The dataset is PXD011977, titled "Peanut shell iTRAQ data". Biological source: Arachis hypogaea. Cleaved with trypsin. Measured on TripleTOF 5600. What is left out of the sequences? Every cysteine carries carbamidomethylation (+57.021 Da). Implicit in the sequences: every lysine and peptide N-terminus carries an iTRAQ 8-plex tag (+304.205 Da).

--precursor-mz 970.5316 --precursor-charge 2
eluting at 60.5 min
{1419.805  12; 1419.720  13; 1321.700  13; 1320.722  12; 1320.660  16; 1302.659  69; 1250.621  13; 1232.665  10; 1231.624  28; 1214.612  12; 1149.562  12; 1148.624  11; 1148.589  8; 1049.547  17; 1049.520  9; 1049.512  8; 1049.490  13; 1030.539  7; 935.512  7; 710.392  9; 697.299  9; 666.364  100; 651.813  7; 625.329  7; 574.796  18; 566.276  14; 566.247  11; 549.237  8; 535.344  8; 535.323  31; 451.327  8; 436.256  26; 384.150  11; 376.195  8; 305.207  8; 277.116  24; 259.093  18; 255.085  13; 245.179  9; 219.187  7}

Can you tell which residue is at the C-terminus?
Residue: leucine or isoleucine (L/I).

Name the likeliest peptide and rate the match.
MVMPGDNVTAVFELI
Match confidence: 99%

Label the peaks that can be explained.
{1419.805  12 none; 1419.720  13 b11; 1321.700  13 none; 1320.722  12 none; 1320.660  16 b10; 1302.659  69 b10-H2O; 1250.621  13 none; 1232.665  10 none; 1231.624  28 b9-H2O; 1214.612  12 none; 1149.562  12 none; 1148.624  11 none; 1148.589  8 b8; 1049.547  17 none; 1049.520  9 none; 1049.512  8 b7; 1049.490  13 none; 1030.539  7 none; 935.512  7 none; 710.392  9 none; 697.299  9 none; 666.364  100 b3; 651.813  7 none; 625.329  7 none; 574.796  18 none; 566.276  14 none; 566.247  11 none; 549.237  8 none; 535.344  8 none; 535.323  31 b2; 451.327  8 none; 436.256  26 b1; 384.150  11 internal PGDN; 376.195  8 none; 305.207  8 none; 277.116  24 internal FE; 259.093  18 none; 255.085  13 none; 245.179  9 none; 219.187  7 none}